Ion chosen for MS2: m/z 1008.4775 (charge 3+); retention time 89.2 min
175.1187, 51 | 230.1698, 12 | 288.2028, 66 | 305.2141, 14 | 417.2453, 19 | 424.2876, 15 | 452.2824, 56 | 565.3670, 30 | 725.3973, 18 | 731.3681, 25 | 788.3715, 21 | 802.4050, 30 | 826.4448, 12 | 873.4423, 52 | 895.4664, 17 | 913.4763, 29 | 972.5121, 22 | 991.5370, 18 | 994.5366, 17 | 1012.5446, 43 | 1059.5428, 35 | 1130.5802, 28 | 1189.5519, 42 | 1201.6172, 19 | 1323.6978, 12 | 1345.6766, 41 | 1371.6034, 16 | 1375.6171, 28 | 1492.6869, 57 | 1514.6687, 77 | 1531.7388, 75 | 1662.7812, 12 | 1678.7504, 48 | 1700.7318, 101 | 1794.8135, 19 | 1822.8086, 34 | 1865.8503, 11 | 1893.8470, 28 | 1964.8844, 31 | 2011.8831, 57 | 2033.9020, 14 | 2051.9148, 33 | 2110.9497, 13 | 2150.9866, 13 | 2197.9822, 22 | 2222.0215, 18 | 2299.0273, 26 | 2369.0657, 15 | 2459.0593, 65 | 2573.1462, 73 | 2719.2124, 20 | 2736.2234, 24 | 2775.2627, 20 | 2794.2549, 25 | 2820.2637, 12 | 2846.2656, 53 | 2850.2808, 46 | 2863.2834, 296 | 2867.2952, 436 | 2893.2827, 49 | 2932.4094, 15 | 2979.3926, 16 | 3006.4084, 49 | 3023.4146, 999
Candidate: [TMTpro]-FIC[Carbamidomethyl]TSVPVDADMC[Carbamidomethyl]AASVAAGGAEELR and a sodium ion in place of a proton (+21.982 Da), position not fixed by the fragments
Match confidence: 90%
Other candidates: -
Source protein: Neuronal pentraxin-1 (Nptx1, P47971); Position in protein: 30-55
Peaks accounted for: 175.1187 = y1; 288.2028 = y2; 305.2141 = cleaved tag; 417.2453 = y3; 424.2876 = a1; 452.2824 = b1; 565.3670 = b2; 725.3973 = b3; 731.3681 = y7; 802.4050 = y8; 826.4448 = b4; 873.4423 = y9; 895.4664 = b5-H2O; 913.4763 = b5; 972.5121 = y10; 994.5366 = b6-H2O; 1012.5446 = b6; 1059.5428 = y11; 1130.5802 = y12; 1201.6172 = y13; 1345.6766 = b9; 1492.6869 = y15; 1531.7388 = b11; 1662.7812 = b12; 1678.7504 = y17; 1794.8135 = a13; 1822.8086 = b13; 1865.8503 = a14; 1893.8470 = b14; 1964.8844 = b15; 2011.8831 = y20; 2033.9020 = b16-H2O; 2051.9148 = b16; 2110.9497 = y21; 2150.9866 = b17; 2197.9822 = y22; 2222.0215 = b18; 2299.0273 = y23; 2459.0593 = y24; 2736.2234 = b24; 3023.4146 = precursor

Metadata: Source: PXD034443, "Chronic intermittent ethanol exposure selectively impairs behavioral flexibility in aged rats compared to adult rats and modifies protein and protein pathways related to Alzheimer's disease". This one is from Rattus norvegicus. Recorded for this sample: material: hippocampus; time: aged (70 weeks old at start); tmt mix: ethanol gavage and water gavage rats; fraction: 23. The proteins underwent trypsin digestion. MS instrument: Q Exactive HF.